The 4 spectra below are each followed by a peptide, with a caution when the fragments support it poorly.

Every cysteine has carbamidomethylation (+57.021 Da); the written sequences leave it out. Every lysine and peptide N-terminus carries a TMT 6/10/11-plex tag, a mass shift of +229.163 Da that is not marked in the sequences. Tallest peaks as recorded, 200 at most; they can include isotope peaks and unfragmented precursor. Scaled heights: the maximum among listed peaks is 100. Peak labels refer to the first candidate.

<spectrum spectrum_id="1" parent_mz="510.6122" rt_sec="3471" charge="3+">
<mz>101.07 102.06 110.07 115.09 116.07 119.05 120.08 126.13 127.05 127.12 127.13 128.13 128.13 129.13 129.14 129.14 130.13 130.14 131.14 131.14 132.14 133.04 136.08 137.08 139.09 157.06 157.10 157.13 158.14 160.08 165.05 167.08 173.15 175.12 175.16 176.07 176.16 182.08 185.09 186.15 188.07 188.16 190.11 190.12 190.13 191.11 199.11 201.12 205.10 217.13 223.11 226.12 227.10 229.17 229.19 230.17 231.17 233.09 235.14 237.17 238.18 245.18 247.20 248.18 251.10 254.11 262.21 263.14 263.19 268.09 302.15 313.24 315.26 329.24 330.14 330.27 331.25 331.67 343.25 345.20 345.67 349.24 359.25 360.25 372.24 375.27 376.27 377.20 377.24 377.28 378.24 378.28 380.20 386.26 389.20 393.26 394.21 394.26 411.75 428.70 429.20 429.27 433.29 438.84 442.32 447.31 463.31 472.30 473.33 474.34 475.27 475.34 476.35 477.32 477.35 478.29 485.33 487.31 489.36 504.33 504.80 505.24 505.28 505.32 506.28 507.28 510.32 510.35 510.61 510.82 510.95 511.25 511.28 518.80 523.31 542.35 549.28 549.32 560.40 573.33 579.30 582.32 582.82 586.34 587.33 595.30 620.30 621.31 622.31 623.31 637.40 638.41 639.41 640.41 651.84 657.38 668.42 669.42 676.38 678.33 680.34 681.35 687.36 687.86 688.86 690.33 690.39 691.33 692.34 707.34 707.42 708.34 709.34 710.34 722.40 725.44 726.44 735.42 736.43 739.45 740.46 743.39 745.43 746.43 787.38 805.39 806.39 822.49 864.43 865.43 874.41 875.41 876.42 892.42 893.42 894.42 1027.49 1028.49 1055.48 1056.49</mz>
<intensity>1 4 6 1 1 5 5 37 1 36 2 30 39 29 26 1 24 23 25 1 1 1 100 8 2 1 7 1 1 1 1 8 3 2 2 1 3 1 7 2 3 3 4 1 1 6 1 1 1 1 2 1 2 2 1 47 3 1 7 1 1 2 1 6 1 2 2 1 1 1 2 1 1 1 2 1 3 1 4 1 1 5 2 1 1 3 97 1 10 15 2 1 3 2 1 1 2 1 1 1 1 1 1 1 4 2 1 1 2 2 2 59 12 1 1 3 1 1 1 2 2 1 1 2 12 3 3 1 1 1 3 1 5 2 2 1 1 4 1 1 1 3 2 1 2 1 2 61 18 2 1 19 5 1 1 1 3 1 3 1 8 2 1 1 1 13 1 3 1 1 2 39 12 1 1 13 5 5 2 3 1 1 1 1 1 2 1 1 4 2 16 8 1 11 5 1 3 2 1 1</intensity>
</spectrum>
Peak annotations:
ion	m/z
y1	376.27
y2	475.34
y2++	238.18
y3	638.41
y4	725.44
y5	822.49
y5++	411.75
b1	377.24
b2	506.28
b3	621.31
b4	708.34
b5	805.39
b6	892.42
b7	1055.48
y1-NH3	359.25
y4-H2O	707.42
b4-H2O	690.33
b5-H2O	787.38
b6-H2O	874.41
a1	349.24
a2	478.29
a4	680.34
a6	864.43
a7	1027.49
precursor+++	510.61
int SP-CO	157.10
int SP-H2O	167.08
int SP	185.09
int SY-CO	223.11
int SY-H2O	233.09
int YV-CO	235.14
int SY	251.10
int YV	263.14
imm(E)	102.06
imm(F)	120.08
imm(Y)	136.08
intact tag	230.17
reporter	126.13
reporter	127.12
reporter	127.13
reporter	128.13
reporter	128.13
reporter	129.13
reporter	129.14
reporter	129.14
reporter	130.13
reporter	130.14
reporter	131.14
reporter	131.14
reporter isotope	132.14
imm(Y) isotope	137.08
intact tag isotope	231.17
y1-NH3 isotope	360.25
y1 isotope	377.28
b1 isotope	378.24
y1 2nd isotope	378.28
y2 isotope	476.35
y2 2nd isotope	477.35
b2 isotope	507.28
b3 isotope	622.31
b3 2nd isotope	623.31
y3 isotope	639.41
y3 2nd isotope	640.41
a4 isotope	681.35
b4-H2O isotope	691.33
b4-H2O 2nd isotope	692.34
b4 isotope	709.34
b4 2nd isotope	710.34
y4 isotope	726.44
b5 isotope	806.39
a6 isotope	865.43
b6-H2O isotope	875.41
b6-H2O 2nd isotope	876.42
b6 isotope	893.42
b6 2nd isotope	894.42
a7 isotope	1028.49
b7 isotope	1056.49
Candidate: FEDSPSYVK - 99%
Monoisotopic mass: 1528.8179 Da
Precursor error: -2.0 ppm

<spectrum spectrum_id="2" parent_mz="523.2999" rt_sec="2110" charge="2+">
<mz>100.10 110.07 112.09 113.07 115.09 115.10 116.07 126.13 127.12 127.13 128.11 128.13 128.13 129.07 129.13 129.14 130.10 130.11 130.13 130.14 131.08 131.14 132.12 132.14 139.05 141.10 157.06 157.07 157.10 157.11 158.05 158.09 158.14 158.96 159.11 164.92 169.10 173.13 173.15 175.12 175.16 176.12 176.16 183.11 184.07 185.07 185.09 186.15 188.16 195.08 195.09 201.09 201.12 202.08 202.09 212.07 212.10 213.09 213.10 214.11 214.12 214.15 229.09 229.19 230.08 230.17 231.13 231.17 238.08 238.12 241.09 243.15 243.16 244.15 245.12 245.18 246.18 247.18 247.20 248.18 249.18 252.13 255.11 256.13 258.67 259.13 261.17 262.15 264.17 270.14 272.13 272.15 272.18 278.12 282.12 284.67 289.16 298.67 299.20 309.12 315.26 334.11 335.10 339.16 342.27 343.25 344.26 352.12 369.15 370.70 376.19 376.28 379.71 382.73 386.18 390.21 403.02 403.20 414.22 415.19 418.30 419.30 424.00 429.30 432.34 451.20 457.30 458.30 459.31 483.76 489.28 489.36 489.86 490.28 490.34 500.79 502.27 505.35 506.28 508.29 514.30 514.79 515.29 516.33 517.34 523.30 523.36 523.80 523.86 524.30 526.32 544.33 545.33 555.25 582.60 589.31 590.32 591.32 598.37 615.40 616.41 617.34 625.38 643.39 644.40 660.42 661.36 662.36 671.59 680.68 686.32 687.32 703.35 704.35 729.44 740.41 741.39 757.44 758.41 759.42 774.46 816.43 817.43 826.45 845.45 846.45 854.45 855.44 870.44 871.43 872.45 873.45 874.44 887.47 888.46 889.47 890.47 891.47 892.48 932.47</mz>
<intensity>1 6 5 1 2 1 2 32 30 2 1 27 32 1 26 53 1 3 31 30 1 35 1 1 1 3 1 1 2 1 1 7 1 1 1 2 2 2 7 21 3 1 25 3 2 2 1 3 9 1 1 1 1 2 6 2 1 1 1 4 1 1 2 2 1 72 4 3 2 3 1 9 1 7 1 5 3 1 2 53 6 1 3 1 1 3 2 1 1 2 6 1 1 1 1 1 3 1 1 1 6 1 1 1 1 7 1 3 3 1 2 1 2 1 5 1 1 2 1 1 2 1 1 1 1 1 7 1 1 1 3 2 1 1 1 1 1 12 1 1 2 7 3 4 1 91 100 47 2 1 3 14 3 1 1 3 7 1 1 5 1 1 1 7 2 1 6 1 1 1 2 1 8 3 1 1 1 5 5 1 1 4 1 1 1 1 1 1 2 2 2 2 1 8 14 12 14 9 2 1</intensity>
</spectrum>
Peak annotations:
ion	m/z
y1	175.12
y2	289.16
y3	403.20
y4	502.27
y5	589.31
y6	703.35
b1	343.25
b2	457.30
b3	544.33
b4	643.39
b5	757.44
y1-H2O	157.11
y1-NH3	158.09
y2-NH3	272.13
y3-NH3	386.18
y6-NH3	686.32
b3-H2O	526.32
b4-H2O	625.38
b5-NH3	740.41
b6-NH3	854.45
a1	315.26
a2	429.30
a3	516.33
a4	615.40
a5	729.44
precursor-H2O++	514.30
precursor-NH3++	514.79
precursor++	523.30
int NSVN	415.19
imm(R-NH3)	112.09
intact tag	230.17
reporter	126.13
reporter	127.12
reporter	127.13
reporter	128.13
reporter	128.13
reporter	129.13
reporter	129.14
reporter	130.13
reporter	130.14
reporter	131.14
reporter isotope	132.14
y1 isotope	176.12
intact tag isotope	231.17
b1 isotope	344.26
b2 isotope	458.30
precursor-NH3++ isotope	515.29
a3 isotope	517.34
precursor++ isotope	523.80
precursor++ 2nd isotope	524.30
b3 isotope	545.33
a4 isotope	616.41
b4 isotope	644.40
y6-NH3 isotope	687.32
y6 isotope	704.35
Candidate: LNSVNNR - 99%
Monoisotopic mass: 1044.5879 Da
Precursor error: -2.5 ppm

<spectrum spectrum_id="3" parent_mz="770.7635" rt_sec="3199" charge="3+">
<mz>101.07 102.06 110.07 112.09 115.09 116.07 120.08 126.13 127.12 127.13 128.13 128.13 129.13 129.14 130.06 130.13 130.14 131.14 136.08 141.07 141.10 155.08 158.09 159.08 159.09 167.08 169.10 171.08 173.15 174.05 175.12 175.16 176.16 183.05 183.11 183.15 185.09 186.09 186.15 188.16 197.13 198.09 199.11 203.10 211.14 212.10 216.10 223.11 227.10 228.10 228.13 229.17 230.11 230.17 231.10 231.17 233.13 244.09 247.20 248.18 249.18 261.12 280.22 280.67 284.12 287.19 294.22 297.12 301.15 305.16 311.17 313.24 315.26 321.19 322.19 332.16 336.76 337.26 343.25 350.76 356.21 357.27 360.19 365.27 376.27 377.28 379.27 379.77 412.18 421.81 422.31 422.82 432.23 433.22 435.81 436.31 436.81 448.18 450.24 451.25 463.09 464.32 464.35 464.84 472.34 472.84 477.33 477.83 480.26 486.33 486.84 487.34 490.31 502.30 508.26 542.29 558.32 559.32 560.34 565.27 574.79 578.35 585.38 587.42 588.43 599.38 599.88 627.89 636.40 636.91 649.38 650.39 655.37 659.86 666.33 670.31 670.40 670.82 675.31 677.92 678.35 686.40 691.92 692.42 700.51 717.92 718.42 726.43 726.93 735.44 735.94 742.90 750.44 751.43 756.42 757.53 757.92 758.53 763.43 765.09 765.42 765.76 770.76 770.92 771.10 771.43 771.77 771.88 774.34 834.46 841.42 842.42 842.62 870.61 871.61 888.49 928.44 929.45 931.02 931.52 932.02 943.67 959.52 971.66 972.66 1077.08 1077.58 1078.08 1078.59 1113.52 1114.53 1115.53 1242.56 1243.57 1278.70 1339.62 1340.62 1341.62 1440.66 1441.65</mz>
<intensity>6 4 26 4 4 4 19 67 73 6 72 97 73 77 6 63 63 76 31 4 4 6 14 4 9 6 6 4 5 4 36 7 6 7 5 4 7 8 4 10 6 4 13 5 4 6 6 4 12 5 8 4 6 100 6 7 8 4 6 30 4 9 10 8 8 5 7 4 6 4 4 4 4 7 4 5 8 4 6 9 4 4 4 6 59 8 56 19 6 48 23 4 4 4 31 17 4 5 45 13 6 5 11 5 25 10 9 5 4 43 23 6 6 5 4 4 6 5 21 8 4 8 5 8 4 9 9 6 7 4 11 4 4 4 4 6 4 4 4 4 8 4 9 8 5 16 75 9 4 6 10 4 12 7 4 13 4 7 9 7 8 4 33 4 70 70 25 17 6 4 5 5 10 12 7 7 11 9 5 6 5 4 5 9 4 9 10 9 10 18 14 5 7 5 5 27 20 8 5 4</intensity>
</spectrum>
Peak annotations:
ion	m/z
y1	175.12
y2	322.19
y3	450.24
y4	565.27
y5	678.35
y6	841.42
y7	928.44
y9	1113.52
y10	1242.56
y11	1339.62
y11++	670.31
y12	1440.66
b1	587.42
b1++	294.22
b2	700.51
b2++	350.76
b3	757.53
b3++	379.27
b4	870.61
b4++	435.81
b5	971.66
b5++	486.33
b7++	599.38
b8++	627.89
b9++	691.92
b10++	735.44
b13++	931.02
y1-NH3	158.09
y2-NH3	305.16
y3-H2O	432.23
y3-NH3	433.22
b5-H2O++	477.33
b10-H2O++	726.43
a4	842.62
a5	943.67
precursor-NH3+++	765.09
precursor+++	770.76
int PEG	284.12
int PEGQ	412.18
imm(Q)	101.07
imm(E)	102.06
imm(R-NH3)	112.09
imm(F)	120.08
imm(Y)	136.08
intact tag	230.17
reporter	126.13
reporter	127.12
reporter	127.13
reporter	128.13
reporter	128.13
reporter	129.13
reporter	129.14
reporter	130.13
reporter	130.14
reporter	131.14
intact tag isotope	231.17
b3++ isotope	379.77
b4++ isotope	436.31
b4++ 2nd isotope	436.81
y3 isotope	451.25
b5-H2O++ isotope	477.83
b5++ isotope	486.84
b5++ 2nd isotope	487.34
b1 isotope	588.43
b7++ isotope	599.88
y11++ isotope	670.82
b9++ isotope	692.42
b10-H2O++ isotope	726.93
b3 isotope	758.53
precursor-NH3+++ isotope	765.42
precursor-NH3+++ 2nd isotope	765.76
precursor+++ isotope	771.10
precursor+++ 2nd isotope	771.43
precursor+++ 3rd isotope	771.77
y6 isotope	842.42
b4 isotope	871.61
y7 isotope	929.45
b13++ isotope	931.52
b13++ 2nd isotope	932.02
b5 isotope	972.66
y9 isotope	1114.53
y9 2nd isotope	1115.53
y10 isotope	1243.57
y11 isotope	1340.62
y11 2nd isotope	1341.62
Candidate: KLGITPEGQSYLDQFR - 99%
Monoisotopic mass: 2309.2785 Da
Precursor error: -4.3 ppm

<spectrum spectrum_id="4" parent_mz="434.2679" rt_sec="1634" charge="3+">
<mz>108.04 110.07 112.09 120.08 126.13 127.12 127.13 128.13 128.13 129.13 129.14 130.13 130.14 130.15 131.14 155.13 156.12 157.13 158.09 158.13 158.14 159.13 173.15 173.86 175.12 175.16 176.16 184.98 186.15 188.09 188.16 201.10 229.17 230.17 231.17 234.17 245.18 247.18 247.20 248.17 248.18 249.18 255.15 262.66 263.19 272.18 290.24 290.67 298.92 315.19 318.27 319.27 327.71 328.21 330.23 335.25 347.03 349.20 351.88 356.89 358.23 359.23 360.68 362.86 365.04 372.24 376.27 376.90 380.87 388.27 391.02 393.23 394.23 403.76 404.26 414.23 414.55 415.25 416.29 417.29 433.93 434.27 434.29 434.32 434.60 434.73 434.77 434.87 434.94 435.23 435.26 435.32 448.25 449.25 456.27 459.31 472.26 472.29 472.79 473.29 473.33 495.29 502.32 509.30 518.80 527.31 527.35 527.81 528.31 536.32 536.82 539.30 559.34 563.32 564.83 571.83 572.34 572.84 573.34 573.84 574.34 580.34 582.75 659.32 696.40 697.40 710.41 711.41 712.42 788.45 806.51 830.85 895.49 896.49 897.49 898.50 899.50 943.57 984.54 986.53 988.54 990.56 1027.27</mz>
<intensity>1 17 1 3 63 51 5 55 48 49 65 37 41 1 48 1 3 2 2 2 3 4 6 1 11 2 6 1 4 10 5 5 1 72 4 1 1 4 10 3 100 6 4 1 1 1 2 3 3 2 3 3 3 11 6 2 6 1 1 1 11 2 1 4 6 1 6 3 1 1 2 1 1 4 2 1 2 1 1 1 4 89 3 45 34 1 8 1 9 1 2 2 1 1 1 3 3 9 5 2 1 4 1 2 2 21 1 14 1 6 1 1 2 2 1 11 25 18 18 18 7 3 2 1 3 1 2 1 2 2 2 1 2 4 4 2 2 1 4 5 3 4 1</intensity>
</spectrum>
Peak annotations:
ion	m/z
y1	376.27
y2++	245.18
y4++	330.23
y5	806.51
y5++	403.76
y6	943.57
y6++	472.29
b1	358.23
b2	495.29
imm(H)	110.07
intact tag	230.17
reporter	126.13
reporter	127.12
reporter	127.13
reporter	128.13
reporter	128.13
reporter	129.13
reporter	129.14
reporter	130.13
reporter	130.14
reporter	130.15
reporter	131.14
intact tag isotope	231.17
b1 isotope	359.23
y5++ isotope	404.26
y6++ isotope	472.79
y6++ 2nd isotope	473.29
Candidate: QHM(ox)AVLK - 75%

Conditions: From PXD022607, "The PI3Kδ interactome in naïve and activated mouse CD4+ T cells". Sample origin: Mus musculus. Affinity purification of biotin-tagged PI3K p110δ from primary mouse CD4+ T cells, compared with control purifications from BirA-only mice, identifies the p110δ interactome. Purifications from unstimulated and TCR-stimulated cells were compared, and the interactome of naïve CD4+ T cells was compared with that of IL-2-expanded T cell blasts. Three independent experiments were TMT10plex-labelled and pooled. Recorded for this sample: material: CD4+ T cell blasts; extract: streptavidin affinity purification; mixed: p110δ-AviTag vs control pull-down, unstimulated vs TCR-stimulated. The proteins had been digested by trypsin. Acquisition: HCD on Q Exactive Plus.